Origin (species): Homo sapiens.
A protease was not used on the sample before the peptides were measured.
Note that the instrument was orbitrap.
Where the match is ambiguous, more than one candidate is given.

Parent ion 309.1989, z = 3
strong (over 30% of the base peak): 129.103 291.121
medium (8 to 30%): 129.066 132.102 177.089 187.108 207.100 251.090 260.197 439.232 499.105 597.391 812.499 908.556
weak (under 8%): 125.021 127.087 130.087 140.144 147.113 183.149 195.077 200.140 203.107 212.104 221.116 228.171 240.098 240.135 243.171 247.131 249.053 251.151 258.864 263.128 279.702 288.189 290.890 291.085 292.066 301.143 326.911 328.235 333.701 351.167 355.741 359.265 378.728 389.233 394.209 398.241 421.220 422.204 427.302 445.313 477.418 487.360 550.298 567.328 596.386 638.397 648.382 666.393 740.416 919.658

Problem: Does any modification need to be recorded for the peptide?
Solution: Yes, the peptide is modified: cyclisation to pyroglutamate on the N-terminus.

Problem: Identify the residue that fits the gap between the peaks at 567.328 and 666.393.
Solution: Spacing 99.065 -> valine (V), residue mass 99.068.

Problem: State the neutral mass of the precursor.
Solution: Applying (m/z − 1.00728) × 3 yields 924.575 Da.

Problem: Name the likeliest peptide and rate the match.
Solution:
* (pyro)-QQKAKVKL (high)

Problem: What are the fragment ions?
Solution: [(132.102, "y1+"), (260.197, "y2+"), (359.265, "y3+"), (487.360, "y4+"), (279.702, "y5++"), (240.098, "b2+"), (439.232, "b4+"), (567.328, "b5+"), (666.393, "b6+"), (333.701, "b6++"), (243.171, "y2-NH3+"), (351.167, "b3-NH3+"), (421.220, "b4-H2O+"), (422.204, "b4-NH3+"), (550.298, "b5-NH3+"), (648.382, "b6-H2O+"), (389.233, "b7-NH3++"), (212.104, "a2+"), (638.397, "a6+")]

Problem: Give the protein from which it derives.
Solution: U5 small nuclear ribonucleoprotein 200 kDa helicase (SNRNP200, O75643), residues 2085 to 2092.

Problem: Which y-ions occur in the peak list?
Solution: y1, y2, y3, y4 and y5.